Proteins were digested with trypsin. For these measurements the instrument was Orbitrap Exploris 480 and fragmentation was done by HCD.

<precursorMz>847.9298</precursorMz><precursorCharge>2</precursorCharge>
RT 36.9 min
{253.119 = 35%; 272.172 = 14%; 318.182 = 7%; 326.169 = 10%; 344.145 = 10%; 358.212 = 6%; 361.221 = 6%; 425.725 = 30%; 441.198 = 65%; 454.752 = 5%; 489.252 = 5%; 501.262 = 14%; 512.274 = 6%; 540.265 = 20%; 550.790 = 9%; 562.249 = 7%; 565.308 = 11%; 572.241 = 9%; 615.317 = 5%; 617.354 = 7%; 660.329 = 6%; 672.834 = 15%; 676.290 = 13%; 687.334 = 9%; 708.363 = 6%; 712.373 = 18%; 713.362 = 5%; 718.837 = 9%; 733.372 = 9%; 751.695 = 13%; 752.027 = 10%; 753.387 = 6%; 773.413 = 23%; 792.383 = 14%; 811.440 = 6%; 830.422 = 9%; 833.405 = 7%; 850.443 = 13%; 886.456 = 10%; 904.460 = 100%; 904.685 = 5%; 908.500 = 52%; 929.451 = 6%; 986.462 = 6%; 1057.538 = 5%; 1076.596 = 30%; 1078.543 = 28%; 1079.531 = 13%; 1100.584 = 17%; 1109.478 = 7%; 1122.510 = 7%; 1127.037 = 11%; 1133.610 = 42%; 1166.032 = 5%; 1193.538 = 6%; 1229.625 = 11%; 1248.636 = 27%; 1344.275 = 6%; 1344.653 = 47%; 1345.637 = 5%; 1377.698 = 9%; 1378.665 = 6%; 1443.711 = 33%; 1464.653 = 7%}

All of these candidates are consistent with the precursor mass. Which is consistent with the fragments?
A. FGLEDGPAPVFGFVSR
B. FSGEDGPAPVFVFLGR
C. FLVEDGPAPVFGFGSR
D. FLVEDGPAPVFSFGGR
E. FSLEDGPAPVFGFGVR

Candidate A: FGLEDGPAPVFGFVSR.

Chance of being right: 99%
Annotated peaks: 908.50 (y8), 1133.61 (y11), 1076.60 (y10), 1248.64 (y12), 712.37 (y6), 565.31 (y5), 1377.70 (y13), 562.25 (b5), 318.18 (b3), 361.22 (y3), 811.44 (y7), 454.75 (y8^2+)